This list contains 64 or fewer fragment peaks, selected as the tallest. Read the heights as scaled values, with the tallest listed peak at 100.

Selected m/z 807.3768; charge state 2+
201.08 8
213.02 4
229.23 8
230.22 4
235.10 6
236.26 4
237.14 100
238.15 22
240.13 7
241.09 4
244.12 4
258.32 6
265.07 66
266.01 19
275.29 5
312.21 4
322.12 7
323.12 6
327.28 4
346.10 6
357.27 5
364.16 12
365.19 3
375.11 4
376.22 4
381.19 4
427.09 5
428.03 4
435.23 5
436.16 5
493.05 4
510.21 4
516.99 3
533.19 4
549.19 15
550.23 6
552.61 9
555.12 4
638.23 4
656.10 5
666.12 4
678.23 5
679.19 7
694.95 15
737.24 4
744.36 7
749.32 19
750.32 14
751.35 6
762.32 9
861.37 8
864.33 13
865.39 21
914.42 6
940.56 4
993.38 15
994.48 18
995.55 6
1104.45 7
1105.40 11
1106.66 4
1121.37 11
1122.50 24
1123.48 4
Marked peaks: y2 +FR 322.12; y3 +L 435.23; y4 +N 549.19; y5 +E 678.23; y6 +A 749.32; y6 2+ 375.11; y7 +D 864.33; y8 +E 993.38; y9 +Q 1121.37; b2 +TY 265.07; b3 +V 364.16; b4 +E 493.05; b7 +QED 865.39; y9-NH3 1104.45; b3-H2O 346.10; a2 237.14; b3 isotope 365.19; y4 isotope 550.23
Sequence: TYVEQEDAENLFR (99%)
Mods: none
Chemical formula: C70H104N18O26
Calculated mass: 1612.7369 Da
Error: +1.3 ppm
Matched intensity: 49%
Backbone bonds with an ion: 10 of 12
Protein's organism: Bacillus subtilis
Residues the ladder does not order: T1-Y2, F12-R13

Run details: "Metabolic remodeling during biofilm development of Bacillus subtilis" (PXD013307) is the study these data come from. The material is from Bacillus subtilis subsp. subtilis NCIB 3610 = ATCC 6051 = DSM 10. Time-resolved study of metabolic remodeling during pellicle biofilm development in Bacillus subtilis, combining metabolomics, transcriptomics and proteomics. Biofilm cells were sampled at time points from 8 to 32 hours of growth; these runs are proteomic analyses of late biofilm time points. Recorded for this sample: strain: NCIB 3610; material: pellicle biofilm cells; time: 32 h. Peptides were produced with trypsin as the protease. Ions fragmented via HCD. Low-resolution MS/MS; allow 0.5 m/z on fragment masses.